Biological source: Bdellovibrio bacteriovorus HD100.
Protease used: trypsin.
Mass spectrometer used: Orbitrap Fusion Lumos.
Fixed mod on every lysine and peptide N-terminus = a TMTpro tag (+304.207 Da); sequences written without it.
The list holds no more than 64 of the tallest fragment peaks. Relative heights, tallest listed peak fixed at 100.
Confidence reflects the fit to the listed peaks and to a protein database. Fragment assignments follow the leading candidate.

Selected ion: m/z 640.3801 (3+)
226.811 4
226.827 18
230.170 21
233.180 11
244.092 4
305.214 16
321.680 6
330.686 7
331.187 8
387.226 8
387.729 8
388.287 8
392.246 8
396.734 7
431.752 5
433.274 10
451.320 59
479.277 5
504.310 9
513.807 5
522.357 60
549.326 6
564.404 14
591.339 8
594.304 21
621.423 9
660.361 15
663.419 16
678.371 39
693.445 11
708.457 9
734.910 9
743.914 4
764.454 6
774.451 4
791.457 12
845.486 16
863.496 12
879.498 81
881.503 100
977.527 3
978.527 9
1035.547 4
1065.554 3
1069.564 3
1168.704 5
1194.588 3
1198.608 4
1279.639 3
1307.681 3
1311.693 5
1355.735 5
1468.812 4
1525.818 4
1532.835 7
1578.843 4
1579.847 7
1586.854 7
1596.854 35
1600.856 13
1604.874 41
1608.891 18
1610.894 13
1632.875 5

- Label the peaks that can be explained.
  451.32 y1; 564.40 y2; 693.45 y3; 663.42 y6²⁺; 764.45 y8²⁺; 392.25 b1; 479.28 b2; 594.30 b3; 513.81 b4²⁺; 549.33 b5²⁺; 1355.74 b7; 678.37 b7²⁺; 1468.81 b8; 734.91 b8²⁺; 305.21 intact tag

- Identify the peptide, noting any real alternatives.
  1) SSDKAEELK - 99%
Probable second peptide in the scan: QASSLADGSSSVAK [z=3] - 504.31 b2; 522.36 y2; 591.34 b3; 621.42 y3; 708.46 y4; 791.46 b5; 977.53 b7